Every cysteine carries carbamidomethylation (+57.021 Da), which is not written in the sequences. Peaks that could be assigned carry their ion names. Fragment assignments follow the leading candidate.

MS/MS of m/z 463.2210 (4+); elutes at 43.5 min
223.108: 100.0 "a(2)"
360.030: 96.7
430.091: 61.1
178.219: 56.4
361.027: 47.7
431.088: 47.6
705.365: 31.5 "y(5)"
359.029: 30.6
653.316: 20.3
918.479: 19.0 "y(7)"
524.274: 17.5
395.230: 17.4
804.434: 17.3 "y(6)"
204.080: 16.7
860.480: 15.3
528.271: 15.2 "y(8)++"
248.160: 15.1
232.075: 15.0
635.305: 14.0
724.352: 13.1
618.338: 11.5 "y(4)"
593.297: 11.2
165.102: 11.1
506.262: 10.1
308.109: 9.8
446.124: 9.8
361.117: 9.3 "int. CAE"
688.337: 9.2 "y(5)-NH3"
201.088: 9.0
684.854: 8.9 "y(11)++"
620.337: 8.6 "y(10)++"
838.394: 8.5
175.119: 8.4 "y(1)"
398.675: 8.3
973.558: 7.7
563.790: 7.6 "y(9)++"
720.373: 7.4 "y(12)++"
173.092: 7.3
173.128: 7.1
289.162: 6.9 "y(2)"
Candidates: {"SYCAEIAHNVSSK(+114.04)NR": "99%"}
Modifications: a diglycine remnant of ubiquitin on K13
Theoretical neutral mass: 1848.8537 Da
Bonds covered: 11 of 14
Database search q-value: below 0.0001
Species: Homo sapiens
Measured neutral mass: 1848.855 Da

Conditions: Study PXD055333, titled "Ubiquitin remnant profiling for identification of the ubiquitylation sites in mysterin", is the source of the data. Organism of origin: Homo sapiens. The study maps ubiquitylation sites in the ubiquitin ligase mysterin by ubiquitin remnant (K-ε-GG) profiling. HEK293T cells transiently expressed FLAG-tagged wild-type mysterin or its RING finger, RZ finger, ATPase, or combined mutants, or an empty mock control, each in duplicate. Sample details: strain: HEK293T; material: cells; genotype: mysterin RING finger and RZ finger mutant (H4014N/H4509A) overexpression; extract: K-ε-GG ubiquitin remnant peptide enrichment. The proteins underwent trypsin digestion. MS/MS on Orbitrap Fusion Lumos, fragmentation by HCD.